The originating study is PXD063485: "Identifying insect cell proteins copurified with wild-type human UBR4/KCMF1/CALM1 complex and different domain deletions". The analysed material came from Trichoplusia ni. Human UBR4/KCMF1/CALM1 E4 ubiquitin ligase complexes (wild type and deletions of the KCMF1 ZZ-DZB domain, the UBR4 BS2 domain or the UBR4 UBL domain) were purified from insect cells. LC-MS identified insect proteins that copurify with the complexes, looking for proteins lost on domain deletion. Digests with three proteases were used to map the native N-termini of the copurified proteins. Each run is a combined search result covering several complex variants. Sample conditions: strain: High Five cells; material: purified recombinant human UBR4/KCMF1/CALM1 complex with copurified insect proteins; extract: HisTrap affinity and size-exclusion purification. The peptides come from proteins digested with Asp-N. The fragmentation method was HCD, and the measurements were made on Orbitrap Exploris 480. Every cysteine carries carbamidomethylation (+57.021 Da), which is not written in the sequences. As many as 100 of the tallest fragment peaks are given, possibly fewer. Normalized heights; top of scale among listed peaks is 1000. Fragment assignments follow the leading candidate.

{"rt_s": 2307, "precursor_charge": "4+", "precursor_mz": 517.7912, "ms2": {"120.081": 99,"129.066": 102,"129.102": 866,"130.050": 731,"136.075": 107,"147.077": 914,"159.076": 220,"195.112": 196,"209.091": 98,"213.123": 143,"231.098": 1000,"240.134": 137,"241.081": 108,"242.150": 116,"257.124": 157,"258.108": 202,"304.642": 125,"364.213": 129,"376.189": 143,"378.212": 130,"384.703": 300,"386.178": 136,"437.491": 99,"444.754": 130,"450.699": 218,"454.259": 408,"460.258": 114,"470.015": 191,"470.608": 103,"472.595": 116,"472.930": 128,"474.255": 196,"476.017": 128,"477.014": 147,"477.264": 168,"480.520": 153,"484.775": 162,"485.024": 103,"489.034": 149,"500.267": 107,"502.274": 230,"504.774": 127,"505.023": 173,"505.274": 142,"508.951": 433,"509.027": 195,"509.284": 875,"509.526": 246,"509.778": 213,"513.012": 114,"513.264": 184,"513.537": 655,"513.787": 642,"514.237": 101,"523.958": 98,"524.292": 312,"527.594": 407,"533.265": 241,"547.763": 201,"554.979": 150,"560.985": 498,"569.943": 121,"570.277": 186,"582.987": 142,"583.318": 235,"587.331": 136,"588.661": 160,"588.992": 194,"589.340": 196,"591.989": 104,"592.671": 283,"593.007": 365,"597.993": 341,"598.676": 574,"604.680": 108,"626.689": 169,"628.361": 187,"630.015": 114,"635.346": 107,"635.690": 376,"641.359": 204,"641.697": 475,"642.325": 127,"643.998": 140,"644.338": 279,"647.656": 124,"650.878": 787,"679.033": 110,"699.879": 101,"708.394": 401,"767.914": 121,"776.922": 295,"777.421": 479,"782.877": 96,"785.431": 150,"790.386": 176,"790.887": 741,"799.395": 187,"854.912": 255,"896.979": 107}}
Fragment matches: 147.077: y1, 650.878: b11++, 130.050: y1-NH3, 513.537: precursor-NH3++++, 513.787: precursor-NH3++++ isotope, 598.676: b15+++, 560.985: b14+++, 777.421: b13++ isotope, 708.394: b12++, 384.703: y6++, 776.922: b13++, 159.076: a2, 641.359: b16+++, 258.108: y2-NH3, 257.124: y2-H2O, 489.034: y16++++, 376.189: y6-NH3++, 472.930: b12+++ isotope, 767.914: b13-H2O++, 472.595: b12+++, 129.066: y1-H2O, 699.879: b12-NH3++, 120.081: immonium F
Possible peptides:
  DAKRLIGRKFDDHKIQQ, 0.90
Mass error: +0.9 ppm
Explained intensity: 33%
Bond coverage: 7 of 16
Order not shown by the fragments: A2-D11